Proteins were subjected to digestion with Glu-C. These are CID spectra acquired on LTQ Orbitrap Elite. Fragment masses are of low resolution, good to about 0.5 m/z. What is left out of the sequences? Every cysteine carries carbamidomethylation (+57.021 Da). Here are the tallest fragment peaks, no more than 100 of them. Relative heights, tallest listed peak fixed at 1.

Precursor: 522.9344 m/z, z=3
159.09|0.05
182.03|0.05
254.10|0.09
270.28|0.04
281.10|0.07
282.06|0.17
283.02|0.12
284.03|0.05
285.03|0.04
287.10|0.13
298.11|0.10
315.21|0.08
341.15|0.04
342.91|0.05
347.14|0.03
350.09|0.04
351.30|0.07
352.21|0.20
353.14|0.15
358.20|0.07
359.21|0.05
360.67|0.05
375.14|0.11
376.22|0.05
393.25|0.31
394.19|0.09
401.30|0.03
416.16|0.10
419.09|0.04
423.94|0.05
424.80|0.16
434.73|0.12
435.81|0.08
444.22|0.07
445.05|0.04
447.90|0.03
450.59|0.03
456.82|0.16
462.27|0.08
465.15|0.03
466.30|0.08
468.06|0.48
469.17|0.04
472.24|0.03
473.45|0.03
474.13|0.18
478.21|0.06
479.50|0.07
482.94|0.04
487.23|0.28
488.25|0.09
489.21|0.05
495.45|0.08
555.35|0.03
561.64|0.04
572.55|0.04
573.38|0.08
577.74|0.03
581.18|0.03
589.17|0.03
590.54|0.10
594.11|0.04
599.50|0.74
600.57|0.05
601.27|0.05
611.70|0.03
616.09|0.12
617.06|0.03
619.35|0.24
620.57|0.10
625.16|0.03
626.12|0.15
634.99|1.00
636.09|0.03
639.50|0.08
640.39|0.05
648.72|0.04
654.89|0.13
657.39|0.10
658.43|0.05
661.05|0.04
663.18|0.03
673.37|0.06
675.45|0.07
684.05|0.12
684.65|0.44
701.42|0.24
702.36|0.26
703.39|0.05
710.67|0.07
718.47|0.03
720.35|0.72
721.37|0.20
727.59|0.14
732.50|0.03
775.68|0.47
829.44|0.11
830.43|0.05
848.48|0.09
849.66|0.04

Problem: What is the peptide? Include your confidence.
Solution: QAVAYWKTLRSDE (very strong)

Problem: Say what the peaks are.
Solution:
634.99	y10++
599.50	y9++
720.35	y6
684.65	y11++
701.42	b12-H2O++ or b6-H2O
619.35	y5
721.37	y6 isotope
282.06	b3-NH3
456.82	y11+++
829.44	b7-H2O
848.48	y7
830.43	b7-H2O isotope
159.09	imm(W)
350.09	y3
849.66	y7 isotope

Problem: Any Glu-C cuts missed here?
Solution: No site was missed.

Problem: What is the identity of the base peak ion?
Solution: At m/z 634.99 the ion is y10++, which denotes the last 10 residues (AYWKTLRSDE), charge 2+.

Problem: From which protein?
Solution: 3-isopropylmalate dehydratase (leu2, O14289), residues 269 to 281.

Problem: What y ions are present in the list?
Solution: y3, y5, y6, y7, y9, y10 and y11.